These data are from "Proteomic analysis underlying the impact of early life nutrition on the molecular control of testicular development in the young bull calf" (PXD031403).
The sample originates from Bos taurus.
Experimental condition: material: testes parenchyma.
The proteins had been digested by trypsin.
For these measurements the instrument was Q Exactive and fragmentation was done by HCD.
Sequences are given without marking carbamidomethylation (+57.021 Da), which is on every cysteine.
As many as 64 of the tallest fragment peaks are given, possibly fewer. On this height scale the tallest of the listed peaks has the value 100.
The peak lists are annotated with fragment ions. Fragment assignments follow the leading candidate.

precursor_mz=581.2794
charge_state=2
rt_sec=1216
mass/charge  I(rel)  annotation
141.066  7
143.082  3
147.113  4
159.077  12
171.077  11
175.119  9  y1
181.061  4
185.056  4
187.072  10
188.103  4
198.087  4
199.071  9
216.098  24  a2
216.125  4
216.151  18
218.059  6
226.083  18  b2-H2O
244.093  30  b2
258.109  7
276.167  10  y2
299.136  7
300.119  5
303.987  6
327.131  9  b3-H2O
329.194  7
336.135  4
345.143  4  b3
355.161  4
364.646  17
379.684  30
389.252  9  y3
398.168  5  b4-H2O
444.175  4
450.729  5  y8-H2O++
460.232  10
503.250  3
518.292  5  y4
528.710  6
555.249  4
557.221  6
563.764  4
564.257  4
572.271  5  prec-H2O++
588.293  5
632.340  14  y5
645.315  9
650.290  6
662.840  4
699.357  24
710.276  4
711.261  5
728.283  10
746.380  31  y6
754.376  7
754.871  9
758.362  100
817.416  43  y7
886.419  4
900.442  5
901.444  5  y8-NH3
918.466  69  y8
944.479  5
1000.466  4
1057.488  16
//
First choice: NETANNELTR, probability 0.99
Elemental formula: C45H76N16O20; Precursor error: +1.8 ppm; Backbone bonds with an ion: 8 of 9; Protein match: Piwi-like protein 2 (PIWIL2, A0AAA9TFZ3); Location: 629-638; Species: Bos taurus